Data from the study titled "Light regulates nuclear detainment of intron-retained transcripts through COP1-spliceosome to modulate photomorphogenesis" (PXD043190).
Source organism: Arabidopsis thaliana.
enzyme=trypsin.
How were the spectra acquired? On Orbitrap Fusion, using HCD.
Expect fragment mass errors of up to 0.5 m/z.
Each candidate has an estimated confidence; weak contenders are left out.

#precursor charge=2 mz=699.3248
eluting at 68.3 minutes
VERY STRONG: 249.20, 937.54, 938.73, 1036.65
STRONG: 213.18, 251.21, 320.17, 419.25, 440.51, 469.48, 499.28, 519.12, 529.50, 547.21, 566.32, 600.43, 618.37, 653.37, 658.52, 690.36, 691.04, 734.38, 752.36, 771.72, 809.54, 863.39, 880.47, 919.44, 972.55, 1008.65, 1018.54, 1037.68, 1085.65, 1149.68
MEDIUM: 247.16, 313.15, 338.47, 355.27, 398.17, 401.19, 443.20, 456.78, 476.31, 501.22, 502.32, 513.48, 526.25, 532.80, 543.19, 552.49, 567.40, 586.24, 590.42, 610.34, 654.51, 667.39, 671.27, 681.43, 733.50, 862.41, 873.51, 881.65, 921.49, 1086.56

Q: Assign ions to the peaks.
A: y(2) = 249.20, b(3) = 320.17, b(4)-H2O = 401.19, b(4) = 419.25, b(5) = 566.32, parent-H2O(2+) = 690.36, b(7)-H2O = 734.38, b(7) = 752.36, b(8) = 809.54, b(9)-H2O = 862.41, b(9) = 880.47, b(9) 13C = 881.65, b(10)-H2O = 919.44, b(10) = 937.54, b(10) 13C = 938.73, b(11)-H2O = 1018.54, b(11) = 1036.65, b(11) 13C = 1037.68, b(12) = 1149.68

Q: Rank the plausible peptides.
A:
* DGFVM[Oxidation]GEGAGVLVM, probability 99%